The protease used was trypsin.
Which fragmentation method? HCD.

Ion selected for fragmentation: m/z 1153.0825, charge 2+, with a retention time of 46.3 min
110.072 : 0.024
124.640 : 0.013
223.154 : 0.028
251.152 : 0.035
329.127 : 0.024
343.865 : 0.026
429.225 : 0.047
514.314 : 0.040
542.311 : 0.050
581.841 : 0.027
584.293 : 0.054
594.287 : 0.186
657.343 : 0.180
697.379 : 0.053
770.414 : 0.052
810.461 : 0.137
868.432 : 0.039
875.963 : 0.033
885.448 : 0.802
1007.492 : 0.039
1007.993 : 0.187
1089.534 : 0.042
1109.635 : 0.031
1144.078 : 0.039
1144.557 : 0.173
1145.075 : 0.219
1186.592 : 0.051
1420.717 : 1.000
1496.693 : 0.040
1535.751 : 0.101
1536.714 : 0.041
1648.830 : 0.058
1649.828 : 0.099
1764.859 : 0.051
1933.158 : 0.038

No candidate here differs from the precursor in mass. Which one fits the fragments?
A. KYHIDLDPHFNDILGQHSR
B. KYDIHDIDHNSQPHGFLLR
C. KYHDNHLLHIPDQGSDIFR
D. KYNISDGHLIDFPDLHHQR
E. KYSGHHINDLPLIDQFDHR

KYHIDLDPHFNDILGQHSR, labeled A. b and y ions matched: 13 for A, 5 for B, 2 for C, 1 for D and 1 for E.

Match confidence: high, 99%
Annotation: 584.29 y5, 697.38 y6, 810.46 y7, 1186.59 y10, 1420.72 y12, 1535.75 y13, 1648.83 y14, 1007.49 y17^2, 429.23 b3, 542.31 b4, 657.34 b5, 770.41 b6, 885.45 b7, 868.43 b7-NH3, 514.31 a4, 1144.08 p-H2O^2, 1144.56 p-NH3^2, 251.15 int. HI, 110.07 imm(H), 1649.83 y14+i